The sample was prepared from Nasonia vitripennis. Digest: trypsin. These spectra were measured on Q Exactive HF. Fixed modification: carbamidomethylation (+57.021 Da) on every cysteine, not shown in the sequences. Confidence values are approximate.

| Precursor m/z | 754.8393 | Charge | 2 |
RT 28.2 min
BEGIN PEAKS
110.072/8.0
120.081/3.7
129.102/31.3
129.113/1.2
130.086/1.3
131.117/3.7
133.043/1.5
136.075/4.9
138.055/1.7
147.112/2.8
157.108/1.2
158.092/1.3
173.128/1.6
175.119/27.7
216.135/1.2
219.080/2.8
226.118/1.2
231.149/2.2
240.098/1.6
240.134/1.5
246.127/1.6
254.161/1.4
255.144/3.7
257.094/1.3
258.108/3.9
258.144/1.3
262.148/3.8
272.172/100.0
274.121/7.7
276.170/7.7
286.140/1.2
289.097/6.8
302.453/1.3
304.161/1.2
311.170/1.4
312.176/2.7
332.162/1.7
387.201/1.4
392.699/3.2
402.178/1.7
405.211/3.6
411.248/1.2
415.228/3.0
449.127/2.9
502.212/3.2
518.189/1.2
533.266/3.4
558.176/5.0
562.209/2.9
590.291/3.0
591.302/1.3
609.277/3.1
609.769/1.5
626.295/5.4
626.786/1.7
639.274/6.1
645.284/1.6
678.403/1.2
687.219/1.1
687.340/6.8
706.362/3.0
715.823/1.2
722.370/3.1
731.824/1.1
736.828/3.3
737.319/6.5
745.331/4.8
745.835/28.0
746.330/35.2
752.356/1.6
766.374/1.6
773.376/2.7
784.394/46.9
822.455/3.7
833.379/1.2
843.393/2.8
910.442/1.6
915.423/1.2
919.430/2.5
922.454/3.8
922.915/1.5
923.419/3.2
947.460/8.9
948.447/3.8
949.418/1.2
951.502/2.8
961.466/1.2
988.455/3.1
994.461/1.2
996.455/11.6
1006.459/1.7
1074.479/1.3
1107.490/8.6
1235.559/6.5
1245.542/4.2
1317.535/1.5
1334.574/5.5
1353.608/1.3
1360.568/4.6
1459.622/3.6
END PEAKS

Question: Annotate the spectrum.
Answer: y1 +R (175.12), y2 +E (304.16), y4 +TQ (533.27), y5 +G (590.29), y6 +P (687.34), y7 +P (784.39), y7(2+) (392.70), y8 +Y (947.46), y9 +C (1107.49), y10 +Q (1235.56), b2 +LC (274.12), b3 +Q (402.18), b4 +C (562.21), y1-H2O (157.11), y1-NH3 (158.09), y7-H2O (766.37), y10-H2O(2+) (609.28), y10-NH3(2+) (609.77), b11-NH3 (1317.54), a2 (246.13), p-H2O(2+) (745.84), p-NH3(2+) (746.33), CQC internal (449.13), imm. R (129.11), imm. C(cam) (133.04), imm. Y (136.08)

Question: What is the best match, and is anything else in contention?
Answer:
- LCQCYPPGTQER [very likely]

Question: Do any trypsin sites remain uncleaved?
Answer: No missed sites.